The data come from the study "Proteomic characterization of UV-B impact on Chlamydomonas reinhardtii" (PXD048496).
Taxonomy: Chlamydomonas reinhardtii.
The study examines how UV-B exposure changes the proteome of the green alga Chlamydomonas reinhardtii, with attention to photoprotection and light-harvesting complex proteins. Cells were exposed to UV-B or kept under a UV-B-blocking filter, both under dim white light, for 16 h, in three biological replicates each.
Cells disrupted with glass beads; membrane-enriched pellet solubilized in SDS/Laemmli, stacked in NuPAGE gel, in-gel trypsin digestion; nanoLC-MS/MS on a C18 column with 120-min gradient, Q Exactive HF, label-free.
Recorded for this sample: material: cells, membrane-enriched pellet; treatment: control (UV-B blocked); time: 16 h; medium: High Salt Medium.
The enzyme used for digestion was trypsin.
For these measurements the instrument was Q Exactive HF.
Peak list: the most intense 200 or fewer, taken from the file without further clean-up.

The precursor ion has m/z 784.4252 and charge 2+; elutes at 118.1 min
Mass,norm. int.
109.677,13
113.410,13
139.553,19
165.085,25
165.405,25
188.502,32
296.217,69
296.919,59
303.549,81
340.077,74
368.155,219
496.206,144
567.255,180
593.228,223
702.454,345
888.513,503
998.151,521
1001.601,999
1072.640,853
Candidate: [Gln->pyro-Glu]-QANAQALADLLTSLR
Assignment confidence: fairly high, 90%
PTMs: cyclisation to pyroglutamate on the N-terminus; Elemental formula: C67H114N20O23; Theoretical neutral mass: 1566.8366 Da; Mass error: -0.5 ppm; Share of listed intensity explained: 74%; From protein: Uncharacterized protein (CHLRE_02g097650v5, A8I274); Protein positions: 59-73; Species: Chlamydomonas reinhardtii
Explained peaks: 368.155 b4, 496.206 b5, 567.255 b6, 702.454 y6, 888.513 y8, 1001.601 y9, 1072.640 y10